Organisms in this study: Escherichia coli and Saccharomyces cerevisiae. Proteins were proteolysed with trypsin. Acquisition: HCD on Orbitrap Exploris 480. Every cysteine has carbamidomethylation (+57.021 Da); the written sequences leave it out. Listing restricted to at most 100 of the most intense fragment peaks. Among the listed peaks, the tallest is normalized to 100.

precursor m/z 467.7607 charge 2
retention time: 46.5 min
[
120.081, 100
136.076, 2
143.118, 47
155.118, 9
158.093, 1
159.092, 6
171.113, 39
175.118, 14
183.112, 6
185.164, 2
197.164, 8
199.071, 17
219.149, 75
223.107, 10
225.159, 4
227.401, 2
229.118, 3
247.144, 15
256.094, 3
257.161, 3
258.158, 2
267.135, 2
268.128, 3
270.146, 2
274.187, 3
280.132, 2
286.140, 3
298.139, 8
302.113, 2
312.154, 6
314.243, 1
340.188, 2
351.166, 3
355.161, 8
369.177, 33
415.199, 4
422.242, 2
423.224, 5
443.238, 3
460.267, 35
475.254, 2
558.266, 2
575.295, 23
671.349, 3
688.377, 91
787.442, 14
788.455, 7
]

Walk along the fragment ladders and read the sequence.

The precursor sits at m/z 467.7607 with charge 2+, so the neutral mass is 933.507 Da.

We read the y series from the C-terminus, starting from water plus a proton (19.018):
y1 175.118: +156.100 = R
y2 274.187: +99.069 = V
y3 460.267: +186.080 = W
y4 575.295: +115.028 = D
y5 688.377: +113.082 = L/I
y6 787.442: +99.065 = V
Going from the last y ion to the whole peptide (MH+): 147.07 = F

Beginning at a proton (1.007), read the b ions from the N-terminus:
b2 247.144: +246.137 = a gap (could be F + V, in either order)
b4 475.254: +228.110 = a gap (could be D + L/I, or E + V, or M + P, in either order)
Last b ion to MH+ minus water: 441.25 = a gap, left open

The match is the peptide FVLDWVR. Its calculated mass is 933.507 Da. Telling L from I takes more than these masses.

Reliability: confident
Marked peaks:
175.12: y1
274.19: y2
460.27: y3
575.30: y4
688.38: y5
787.44: y6
247.14: b2
475.25: b4
158.09: y1-NH3
257.16: y2-NH3
443.24: y3-NH3
558.27: y4-NH3
671.35: y5-NH3
219.15: a2
229.12: int. LD
302.11: int. DW
415.20: int. LDW
120.08: Imm-F
159.09: Imm-W